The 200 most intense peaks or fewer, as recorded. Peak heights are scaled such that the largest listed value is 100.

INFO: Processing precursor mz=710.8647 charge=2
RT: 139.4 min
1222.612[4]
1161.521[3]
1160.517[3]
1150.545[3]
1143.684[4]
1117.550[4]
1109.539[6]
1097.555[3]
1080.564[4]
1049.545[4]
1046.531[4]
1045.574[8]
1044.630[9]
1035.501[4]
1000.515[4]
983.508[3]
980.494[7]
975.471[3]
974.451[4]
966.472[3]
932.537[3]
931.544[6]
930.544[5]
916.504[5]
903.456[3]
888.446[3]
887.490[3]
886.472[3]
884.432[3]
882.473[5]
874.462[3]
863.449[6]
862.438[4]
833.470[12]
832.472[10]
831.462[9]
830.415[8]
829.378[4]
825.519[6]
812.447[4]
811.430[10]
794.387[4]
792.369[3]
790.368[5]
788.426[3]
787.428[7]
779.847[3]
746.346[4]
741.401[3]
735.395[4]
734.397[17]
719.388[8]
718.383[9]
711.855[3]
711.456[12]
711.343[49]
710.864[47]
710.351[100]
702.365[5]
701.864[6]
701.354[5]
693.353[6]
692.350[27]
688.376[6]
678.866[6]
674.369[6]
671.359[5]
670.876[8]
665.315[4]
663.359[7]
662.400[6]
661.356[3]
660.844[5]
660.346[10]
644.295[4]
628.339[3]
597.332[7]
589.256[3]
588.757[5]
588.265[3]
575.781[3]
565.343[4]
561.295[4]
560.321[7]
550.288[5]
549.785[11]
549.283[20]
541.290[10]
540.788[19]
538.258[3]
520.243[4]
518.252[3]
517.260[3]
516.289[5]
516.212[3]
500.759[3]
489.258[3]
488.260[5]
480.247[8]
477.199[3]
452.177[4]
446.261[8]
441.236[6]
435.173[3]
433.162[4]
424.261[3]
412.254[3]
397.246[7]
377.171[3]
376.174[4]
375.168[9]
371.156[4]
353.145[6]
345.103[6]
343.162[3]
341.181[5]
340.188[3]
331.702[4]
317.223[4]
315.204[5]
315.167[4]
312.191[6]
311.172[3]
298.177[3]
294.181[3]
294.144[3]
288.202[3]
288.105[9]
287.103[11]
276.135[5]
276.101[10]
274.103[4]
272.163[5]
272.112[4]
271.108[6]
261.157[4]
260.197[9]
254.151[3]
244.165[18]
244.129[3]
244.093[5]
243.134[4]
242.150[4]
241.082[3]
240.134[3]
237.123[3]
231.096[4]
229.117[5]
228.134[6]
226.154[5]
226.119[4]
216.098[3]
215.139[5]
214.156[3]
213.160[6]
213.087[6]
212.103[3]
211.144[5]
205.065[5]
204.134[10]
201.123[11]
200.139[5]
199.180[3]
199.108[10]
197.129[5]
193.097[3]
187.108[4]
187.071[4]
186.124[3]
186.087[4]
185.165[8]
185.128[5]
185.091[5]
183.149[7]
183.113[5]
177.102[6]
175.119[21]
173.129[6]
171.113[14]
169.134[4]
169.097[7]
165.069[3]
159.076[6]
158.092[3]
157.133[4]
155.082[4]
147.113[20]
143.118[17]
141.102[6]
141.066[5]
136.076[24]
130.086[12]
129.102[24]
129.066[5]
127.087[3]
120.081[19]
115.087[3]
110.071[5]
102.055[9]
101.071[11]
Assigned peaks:
y1 +R 175.119
y5 516.289
y6 +F 663.359
y7 +A 734.397
y8 +V 833.470
y9 +M[Oxidation] 980.494
y10 +E 1109.539
y11 +L 1222.612
y12²⁺ +P 660.346
b2 +TP 199.108
b3 +L 312.191
b4 +E 441.236
b5 +M[Oxidation] 588.265
y1-NH3 158.092
y9-CH4SO 916.504
y12-CH4SO²⁺ 628.339
b3-H2O 294.181
a2 171.113
p-CH4SO²⁺ 678.866
p-H2O²⁺ 701.864
p²⁺ 710.864
immonium Q 101.071
immonium E 102.055
immonium F 120.081
y12²⁺ M+1 660.844
p-H2O²⁺ M+1 702.365
y7 M+1 735.395
Leading candidate: TPLEM[Oxidation]VAFAQAAR
Certainty: 99%
Elemental formula: C62H101N17O19S
Bond coverage: 9 of 12
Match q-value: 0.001
Observed mass: 1419.715 Da

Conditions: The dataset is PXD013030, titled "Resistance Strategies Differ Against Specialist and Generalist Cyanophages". Experimental condition: organism: Synechococcus; treatment: cyanophage infection. Proteins were cut into peptides with trypsin. These are HCD spectra acquired on Q Exactive.